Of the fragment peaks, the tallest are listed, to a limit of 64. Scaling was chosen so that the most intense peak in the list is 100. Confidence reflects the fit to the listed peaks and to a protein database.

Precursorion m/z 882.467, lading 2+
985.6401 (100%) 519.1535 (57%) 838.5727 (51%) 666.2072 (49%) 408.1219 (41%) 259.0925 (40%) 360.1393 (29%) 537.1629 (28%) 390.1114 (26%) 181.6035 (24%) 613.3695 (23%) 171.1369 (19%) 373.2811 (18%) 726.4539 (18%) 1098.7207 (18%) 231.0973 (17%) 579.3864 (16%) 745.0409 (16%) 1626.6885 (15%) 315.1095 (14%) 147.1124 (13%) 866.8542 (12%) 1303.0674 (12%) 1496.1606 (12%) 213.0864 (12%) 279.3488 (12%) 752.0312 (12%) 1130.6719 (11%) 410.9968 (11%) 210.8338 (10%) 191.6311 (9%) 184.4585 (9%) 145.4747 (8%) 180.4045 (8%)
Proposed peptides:
1. C[+39.9949]YTEEIFGPVLVILK - 70%
Annotated peaks: {"985.6401": "y9", "519.1535": "b4-H2O", "838.5727": "y8", "666.2072": "b5", "408.1219": "b3", "259.0925": "int(EE)", "360.1393": "int(TEE)", "537.1629": "b4", "390.1114": "b3-H2O", "373.2811": "y3", "1098.7207": "y10", "231.0973": "int(TE)", "147.1124": "y1", "213.0864": "int(TE-H2O)"}

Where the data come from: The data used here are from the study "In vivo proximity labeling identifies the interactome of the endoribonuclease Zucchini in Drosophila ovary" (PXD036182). Organism: Drosophila melanogaster. Sample details: material: ovary; extract: streptavidin-enriched biotinylated peptides. The digestion used trypsin. Recorded with HCD fragmentation (instrument: Orbitrap Eclipse).